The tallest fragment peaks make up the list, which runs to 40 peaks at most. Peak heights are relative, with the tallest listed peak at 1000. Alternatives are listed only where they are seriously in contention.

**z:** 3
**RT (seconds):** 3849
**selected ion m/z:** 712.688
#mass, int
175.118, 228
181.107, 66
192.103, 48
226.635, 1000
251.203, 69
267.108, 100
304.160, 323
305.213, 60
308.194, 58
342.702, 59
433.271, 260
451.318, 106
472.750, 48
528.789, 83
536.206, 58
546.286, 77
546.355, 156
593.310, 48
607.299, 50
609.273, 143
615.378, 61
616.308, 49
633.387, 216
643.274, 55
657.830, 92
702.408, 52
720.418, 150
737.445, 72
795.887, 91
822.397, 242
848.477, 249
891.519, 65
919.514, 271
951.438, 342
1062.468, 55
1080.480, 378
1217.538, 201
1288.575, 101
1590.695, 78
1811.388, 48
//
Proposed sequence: (tmtpro)-QLSSQAHEEFEIEER
Confidence: 0.99
Next best: none close
PTMs: a TMTpro tag on the N-terminus; Formula: C85[13C]7H143N23[15N]2O33; Monoisotopic mass: 2135.0456 Da; Explained intensity: 70%; Protein: Isoform 3 of Titin (Ttn, A2ASS6-3); Protein positions: 4484-4498; Taxon: Mus musculus; Order not shown by the fragments: F10-E11, I12-E13
Explained peaks: 175.118 y1 | 267.108 HE internal | 304.160 y2 | 305.213 intact tag | 433.271 b1 | 528.789 b7^2 | 546.286 y4 | 546.355 b2 | 593.310 b8^2 | 609.273 y9^2 | 615.378 b3-18 | 633.387 b3 | 657.830 b9^2 | 702.408 b4-18 | 720.418 b4 | 795.887 b11^2 | 822.397 y6 | 848.477 b5 | 891.519 a6 | 919.514 b6 | 951.438 y7 | 1062.468 y8-18 | 1080.480 y8 | 1217.538 y9 | 1288.575 y10 | 1590.695 y13

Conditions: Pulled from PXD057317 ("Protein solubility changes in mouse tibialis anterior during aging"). This sample is of Mus musculus origin. Experimental condition: material: tibialis anterior muscle; fraction: 30. Peptides were generated by digestion with trypsin. The instrument was Orbitrap Exploris 480, and the fragmentation method was HCD.